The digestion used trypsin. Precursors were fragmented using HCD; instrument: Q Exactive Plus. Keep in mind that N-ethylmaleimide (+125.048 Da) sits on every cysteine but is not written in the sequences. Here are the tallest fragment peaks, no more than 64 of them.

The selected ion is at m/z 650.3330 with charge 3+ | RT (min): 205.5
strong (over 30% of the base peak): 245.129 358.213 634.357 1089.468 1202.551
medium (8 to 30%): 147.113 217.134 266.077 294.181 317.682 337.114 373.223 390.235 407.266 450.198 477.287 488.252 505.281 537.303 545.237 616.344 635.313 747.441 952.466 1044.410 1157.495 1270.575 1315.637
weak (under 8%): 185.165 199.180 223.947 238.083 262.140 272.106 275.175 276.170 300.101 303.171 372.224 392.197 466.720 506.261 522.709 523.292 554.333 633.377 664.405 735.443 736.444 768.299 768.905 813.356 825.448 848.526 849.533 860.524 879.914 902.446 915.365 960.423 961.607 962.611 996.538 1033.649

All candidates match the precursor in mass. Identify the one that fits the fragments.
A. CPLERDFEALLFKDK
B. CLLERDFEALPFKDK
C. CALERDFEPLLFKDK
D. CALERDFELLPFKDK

(D)
Compare the matched b and y ions: 4 for A, 9 for B, 12 for C and 17 for D.

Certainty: 99%
Ion assignments: 147.113 [y1+], 217.134 [int(PF-CO)], 245.129 [int(PF)], 262.140 [y2+], 272.106 [a2+], 276.170 [int(FK)], 300.101 [b2+], 317.682 [y5++], 358.213 [int(LPF)], 372.224 [y3-H2O+], 373.223 [int(PFK)], 390.235 [y3+], 488.252 [int(PFKD)], 537.303 [y4+], 545.237 [b8++], 616.344 [y5-H2O+], 634.357 [y5+], 747.441 [y6+], 768.905 [y12++], 813.356 [b6+], 825.448 [y13++], 860.524 [y7+], 960.423 [b7+], 1089.468 [b8+], 1202.551 [b9+], 1315.637 [b10+]